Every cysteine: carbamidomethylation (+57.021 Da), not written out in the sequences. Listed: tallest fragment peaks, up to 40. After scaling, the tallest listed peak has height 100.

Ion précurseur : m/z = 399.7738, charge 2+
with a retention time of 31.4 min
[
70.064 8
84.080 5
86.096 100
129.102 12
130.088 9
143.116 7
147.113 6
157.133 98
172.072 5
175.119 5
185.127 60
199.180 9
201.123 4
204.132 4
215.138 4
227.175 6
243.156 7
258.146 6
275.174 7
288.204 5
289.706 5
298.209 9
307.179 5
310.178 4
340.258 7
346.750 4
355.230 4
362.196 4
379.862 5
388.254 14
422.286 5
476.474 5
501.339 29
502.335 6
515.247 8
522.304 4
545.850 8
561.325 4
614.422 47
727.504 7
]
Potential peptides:
#1 ALILLQK (prob. 0.50)
#2 ALLLLQK (prob. 0.50)
The I/L forms fit the peaks equally well.
Matched peaks for the leading candidate: y1 (147.113) | y2 (275.174) | y3 (388.254) | y4 (501.339) | y5 (614.422) | y6 (727.504) | b2 (185.127) | b3 (298.209) | y1-H2O (129.102) | y1-NH3 (130.088) | y2-NH3 (258.146) | a2 (157.133) | internal-LI-CO (199.180) | internal-LI (227.175) | internal-LIL (340.258) | internal-LLQ (355.230) | K-NH3 immonium (84.080) | L/I immonium (86.096)

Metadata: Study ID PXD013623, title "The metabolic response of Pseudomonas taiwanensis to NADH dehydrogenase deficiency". The sample material stems from Pseudomonas taiwanensis. Experimental condition: strain: VLB120; material: cells. Digest: trypsin. The peptides were measured on 6550 iFunnel Q-TOF LC/MS.